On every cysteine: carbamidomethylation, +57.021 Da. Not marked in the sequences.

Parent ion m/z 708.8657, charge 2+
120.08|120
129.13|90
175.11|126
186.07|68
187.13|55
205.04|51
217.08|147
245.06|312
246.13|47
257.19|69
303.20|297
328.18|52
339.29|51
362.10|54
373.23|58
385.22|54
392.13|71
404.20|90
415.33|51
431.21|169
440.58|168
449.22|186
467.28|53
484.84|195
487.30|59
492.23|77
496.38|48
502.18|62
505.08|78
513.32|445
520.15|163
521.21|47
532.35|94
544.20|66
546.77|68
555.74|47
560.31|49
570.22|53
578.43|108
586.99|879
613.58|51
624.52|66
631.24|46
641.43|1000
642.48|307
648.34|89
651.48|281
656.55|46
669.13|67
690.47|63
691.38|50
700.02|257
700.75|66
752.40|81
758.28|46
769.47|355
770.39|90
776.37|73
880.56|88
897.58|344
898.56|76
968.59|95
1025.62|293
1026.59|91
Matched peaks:
641.43	y6
586.99	y11++
513.32	y10++
769.47	y7
897.58	y8
245.06	b2
642.48	y6 M+1
303.20	y3
1025.62	y10
651.48	y12++
700.02	parent-H2O++
484.84	y9++
449.22	b4
431.21	b4-H2O or y4
520.15	b5
217.08	a2
175.11	y1
120.08	imm(F)
968.59	y9
1026.59	y10 M+1
770.39	y7 M+1
648.34	b6
880.56	y8-NH3
752.40	y7-NH3
492.23	a5
898.56	y8 M+1
776.37	b7
392.13	b3
502.18	b5-H2O
385.22	y7++
246.13	y2
521.21	b5 M+1
631.24	b6-NH3
758.28	b7-H2O
Best match: DEFGAQQPLKGAR (confidence 99%)
Modifications: none
Calculated monoisotopic mass: 1415.7157 Da
Bonds covered: 10 of 12
Measured neutral mass: 1415.717 Da
Residues whose order the peaks leave open: P8-K10

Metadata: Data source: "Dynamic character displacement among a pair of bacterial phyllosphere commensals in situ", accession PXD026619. Species listed for the study: Rhizobium sp. Leaf68 and Sphingomonas sp. Leaf257. The peptides result from digestion with trypsin. Which instrument and fragmentation? Orbitrap Fusion and HCD. Fragment tolerance: 0.5 m/z.